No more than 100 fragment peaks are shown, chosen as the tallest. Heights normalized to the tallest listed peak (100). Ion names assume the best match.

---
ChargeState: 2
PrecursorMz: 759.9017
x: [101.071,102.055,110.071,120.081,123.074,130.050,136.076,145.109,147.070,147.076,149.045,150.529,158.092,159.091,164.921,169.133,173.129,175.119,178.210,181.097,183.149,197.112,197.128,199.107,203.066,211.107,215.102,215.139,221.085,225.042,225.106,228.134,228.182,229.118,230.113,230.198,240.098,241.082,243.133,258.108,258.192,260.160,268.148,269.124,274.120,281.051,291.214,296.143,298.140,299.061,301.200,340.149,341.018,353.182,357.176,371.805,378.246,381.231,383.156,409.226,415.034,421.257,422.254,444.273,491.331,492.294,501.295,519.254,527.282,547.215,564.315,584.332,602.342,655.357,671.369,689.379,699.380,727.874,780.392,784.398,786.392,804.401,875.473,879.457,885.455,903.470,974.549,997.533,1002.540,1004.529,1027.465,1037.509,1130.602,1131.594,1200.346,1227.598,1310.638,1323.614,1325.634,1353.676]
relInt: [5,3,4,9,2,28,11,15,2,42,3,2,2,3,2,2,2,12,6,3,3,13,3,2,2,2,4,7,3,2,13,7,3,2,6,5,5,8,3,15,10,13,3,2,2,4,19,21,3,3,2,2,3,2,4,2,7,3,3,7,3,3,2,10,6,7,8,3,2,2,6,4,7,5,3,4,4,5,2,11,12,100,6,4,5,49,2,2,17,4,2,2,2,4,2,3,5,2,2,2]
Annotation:
- y1, 147.076
- y2, 260.160
- b1, 258.192
- b2, 444.273
- b3, 501.295
- b4, 602.342
- b5, 689.379
- b6, 804.401
- b7, 903.470
- b8, 1002.540
- b9, 1130.602
- y1-NH3, 130.050
- y2-NH3, 243.133
- b4-H2O, 584.332
- b5-H2O, 671.369
- b6-H2O, 786.392
- b7-H2O, 885.455
- a1, 230.198
- a7, 875.473
- a8, 974.549
- internal-SD, 203.066
- internal-DV, 215.102
- internal-VQ, 228.134
- internal-QE-CO, 230.113
- internal-QE-H2O, 240.098
- internal-QE, 258.108
- internal-VQE, 357.176
- Imm-Q, 101.071
- Imm-E, 102.055
- Imm-W, 159.091
- whole tag, 145.109
Top hit: [+144.1021]-LWGTSDVVQEIQ
Assignment confidence: 0.99
Runners-up: n/a
Bonds covered: 11 of 11 | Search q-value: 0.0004 | Protein's organism: Mus musculus | Termini: one end was not made by the enzyme | Order not fixed by the main ion series: none

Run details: The sample was taken from Mus musculus. Sample conditions: material: sperm; itraq mix: Cmtm4 knockout and wild type. Enzyme used for proteolysis: trypsin. MS instrument: Q Exactive.